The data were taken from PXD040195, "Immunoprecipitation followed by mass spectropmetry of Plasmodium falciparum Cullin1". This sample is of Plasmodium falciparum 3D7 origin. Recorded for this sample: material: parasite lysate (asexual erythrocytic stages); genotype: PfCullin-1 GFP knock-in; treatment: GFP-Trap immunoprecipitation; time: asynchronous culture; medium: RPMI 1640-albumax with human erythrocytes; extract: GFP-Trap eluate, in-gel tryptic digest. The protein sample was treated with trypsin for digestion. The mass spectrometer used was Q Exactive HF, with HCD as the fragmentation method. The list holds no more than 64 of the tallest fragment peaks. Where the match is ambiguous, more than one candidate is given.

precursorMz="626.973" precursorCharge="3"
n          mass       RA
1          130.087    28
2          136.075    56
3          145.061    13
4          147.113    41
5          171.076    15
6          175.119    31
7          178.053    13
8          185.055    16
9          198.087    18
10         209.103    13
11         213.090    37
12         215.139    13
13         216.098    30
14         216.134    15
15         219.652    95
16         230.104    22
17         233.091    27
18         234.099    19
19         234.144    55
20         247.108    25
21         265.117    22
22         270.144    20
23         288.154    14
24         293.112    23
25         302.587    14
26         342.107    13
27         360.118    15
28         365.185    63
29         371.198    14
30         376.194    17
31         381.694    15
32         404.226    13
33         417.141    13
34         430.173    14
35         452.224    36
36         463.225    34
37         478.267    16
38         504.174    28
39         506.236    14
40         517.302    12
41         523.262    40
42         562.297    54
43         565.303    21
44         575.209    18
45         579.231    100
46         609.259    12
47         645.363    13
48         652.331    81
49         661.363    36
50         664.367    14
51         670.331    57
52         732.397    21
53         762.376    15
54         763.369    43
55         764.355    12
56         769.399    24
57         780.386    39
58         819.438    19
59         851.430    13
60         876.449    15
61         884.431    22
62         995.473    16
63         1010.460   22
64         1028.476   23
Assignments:
  147.113 y1
  234.144 y2
  365.185 y3
  478.267 y4
  565.303 y5
  652.331 y6
  780.386 y7
  851.430 y8
  995.473 y10
  216.098 b2
  452.224 b4
  523.262 b5
  670.331 b6
  769.399 b7
  884.431 b8
  1028.476 b10
  130.087 y1-NH3
  216.134 y2-H2O
  762.376 y7-H2O
  763.369 y7-NH3
  381.694 y7-H2O 2+
  198.087 b2-H2O
  506.236 b5-NH3
  376.194 b7-H2O 2+
  1010.460 b10-H2O
  145.061 SG internal
  209.103 HA internal
  270.144 SSI-H2O internal
  288.154 SSI internal
Putative IDs:
#1 NTVHAFVDSGAQSSIMSK	0.99
Theoretical neutral mass: 1877.8942 Da
Cleavages seen: 14 of 17
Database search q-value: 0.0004
Neutral mass: 1877.897 Da
Stretches of unproven order: N1-T2, V3-H4, S9-G10